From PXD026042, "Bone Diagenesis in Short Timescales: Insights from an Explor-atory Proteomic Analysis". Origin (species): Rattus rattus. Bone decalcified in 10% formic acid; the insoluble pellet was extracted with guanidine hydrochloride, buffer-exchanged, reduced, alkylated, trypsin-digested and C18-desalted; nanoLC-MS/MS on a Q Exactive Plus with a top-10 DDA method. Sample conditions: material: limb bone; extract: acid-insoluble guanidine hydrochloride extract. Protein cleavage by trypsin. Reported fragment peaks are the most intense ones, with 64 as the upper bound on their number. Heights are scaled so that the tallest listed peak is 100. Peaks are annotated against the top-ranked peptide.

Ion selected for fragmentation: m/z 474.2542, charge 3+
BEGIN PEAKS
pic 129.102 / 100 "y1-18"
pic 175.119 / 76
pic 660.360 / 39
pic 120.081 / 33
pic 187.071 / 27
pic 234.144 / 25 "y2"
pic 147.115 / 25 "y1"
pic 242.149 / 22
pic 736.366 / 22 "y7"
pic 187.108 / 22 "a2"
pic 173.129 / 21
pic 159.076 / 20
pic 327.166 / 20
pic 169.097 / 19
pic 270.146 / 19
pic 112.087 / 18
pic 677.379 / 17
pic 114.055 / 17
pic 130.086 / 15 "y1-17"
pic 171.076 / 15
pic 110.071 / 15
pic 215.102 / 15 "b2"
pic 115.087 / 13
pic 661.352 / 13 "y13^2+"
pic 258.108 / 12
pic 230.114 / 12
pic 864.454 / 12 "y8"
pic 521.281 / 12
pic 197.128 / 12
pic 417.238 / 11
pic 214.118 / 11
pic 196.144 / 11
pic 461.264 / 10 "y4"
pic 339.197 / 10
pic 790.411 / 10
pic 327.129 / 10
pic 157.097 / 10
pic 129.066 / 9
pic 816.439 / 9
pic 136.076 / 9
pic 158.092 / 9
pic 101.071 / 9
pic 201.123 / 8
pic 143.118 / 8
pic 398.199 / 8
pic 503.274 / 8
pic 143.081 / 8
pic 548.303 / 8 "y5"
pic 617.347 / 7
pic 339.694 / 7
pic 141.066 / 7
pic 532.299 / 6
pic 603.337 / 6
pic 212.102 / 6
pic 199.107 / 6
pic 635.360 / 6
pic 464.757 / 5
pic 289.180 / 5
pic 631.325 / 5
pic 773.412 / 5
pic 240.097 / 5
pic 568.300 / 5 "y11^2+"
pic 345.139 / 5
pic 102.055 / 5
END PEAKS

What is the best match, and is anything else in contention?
{"VDAASLKGMSNLSK": "99%"}

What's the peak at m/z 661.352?
Ion y13^2+ is the peak at m/z 661.352: the last 13 residues (DAASLKGMSNLSK), charge 2+.